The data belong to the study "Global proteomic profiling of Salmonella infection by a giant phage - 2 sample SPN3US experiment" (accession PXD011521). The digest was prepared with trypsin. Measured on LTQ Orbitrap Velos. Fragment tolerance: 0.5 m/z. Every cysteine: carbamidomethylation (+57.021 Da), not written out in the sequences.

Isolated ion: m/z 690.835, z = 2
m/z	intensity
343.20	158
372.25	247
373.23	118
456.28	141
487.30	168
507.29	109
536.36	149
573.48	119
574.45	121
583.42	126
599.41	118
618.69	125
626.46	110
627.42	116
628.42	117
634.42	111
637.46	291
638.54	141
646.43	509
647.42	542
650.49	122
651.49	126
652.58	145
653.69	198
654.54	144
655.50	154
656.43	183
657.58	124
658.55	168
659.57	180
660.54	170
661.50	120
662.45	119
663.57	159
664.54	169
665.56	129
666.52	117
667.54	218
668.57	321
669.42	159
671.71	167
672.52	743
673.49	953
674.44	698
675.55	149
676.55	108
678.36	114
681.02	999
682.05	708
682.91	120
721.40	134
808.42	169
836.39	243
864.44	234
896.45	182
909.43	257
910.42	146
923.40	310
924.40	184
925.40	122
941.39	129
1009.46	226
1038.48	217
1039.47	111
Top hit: VGSVETSSFDPQK
Probability: 0.90
Could also be: n/a
Modified residues: none | Share of listed intensity explained: 14% | Cleavages seen: 7 of 12 | Order taken from the database: V1-V4, P11-K13
Ions assigned: 343.20 = b4; 372.25 = y3; 487.30 = y4; 634.42 = y5; 721.40 = y6; 808.42 = y7; 909.43 = y8; 910.42 = y8 iso1; 1009.46 = b10; 1038.48 = y9; 1039.47 = y9 iso1